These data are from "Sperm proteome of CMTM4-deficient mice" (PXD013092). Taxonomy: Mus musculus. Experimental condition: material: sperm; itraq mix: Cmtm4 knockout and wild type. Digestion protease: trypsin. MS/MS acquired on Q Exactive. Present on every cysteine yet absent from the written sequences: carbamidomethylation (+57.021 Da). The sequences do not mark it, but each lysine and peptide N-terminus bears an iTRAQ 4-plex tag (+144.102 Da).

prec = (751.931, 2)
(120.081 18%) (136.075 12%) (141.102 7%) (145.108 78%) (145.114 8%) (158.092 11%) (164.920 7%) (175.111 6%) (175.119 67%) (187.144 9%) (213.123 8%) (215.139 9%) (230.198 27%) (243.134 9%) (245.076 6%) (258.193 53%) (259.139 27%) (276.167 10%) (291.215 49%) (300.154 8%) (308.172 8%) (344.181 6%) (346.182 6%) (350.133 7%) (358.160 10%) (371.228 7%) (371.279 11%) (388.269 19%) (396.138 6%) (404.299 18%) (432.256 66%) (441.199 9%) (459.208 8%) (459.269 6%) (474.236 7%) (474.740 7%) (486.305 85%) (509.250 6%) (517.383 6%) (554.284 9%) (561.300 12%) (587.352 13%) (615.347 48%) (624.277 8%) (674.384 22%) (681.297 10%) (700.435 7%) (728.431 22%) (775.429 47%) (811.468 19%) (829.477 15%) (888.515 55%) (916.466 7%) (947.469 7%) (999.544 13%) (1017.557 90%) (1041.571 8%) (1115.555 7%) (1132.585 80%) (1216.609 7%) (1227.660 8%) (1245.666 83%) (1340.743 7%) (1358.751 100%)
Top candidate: LLDELTLEGVTR
Assignment confidence: 99%
Modified residues: only the fixed ones | Intensity explained: 73% | Backbone bonds with an ion: 10 of 11 | From protein: NAD-dependent protein deacetylase sirtuin-2 (Sirt2, Q8VDQ8) | Residues: 58-69 | Taxon: Mus musculus | Order not shown by the fragments: G9-V10
Fragment matches:
145.108 → tag ion
158.092 → y1-NH3
175.119 → y1
187.144 → internal-LT-CO
215.139 → internal-LT
230.198 → a1
243.134 → internal-EL
245.076 → internal-DE
258.193 → b1
259.139 → y2-NH3
276.167 → y2
300.154 → internal-LEG
344.181 → internal-ELT
358.160 → internal-LDE
371.279 → b2
432.256 → y4
459.208 → internal-DELT
486.305 → b3
561.300 → y5
587.352 → a4
615.347 → b4
674.384 → y6
700.435 → a5
728.431 → b5
775.429 → y7
811.468 → b6-H2O
829.477 → b6
888.515 → y8
999.544 → y9-H2O
1017.557 → y9
1115.555 → y10-NH3
1132.585 → y10
1227.660 → y11-H2O
1245.666 → y11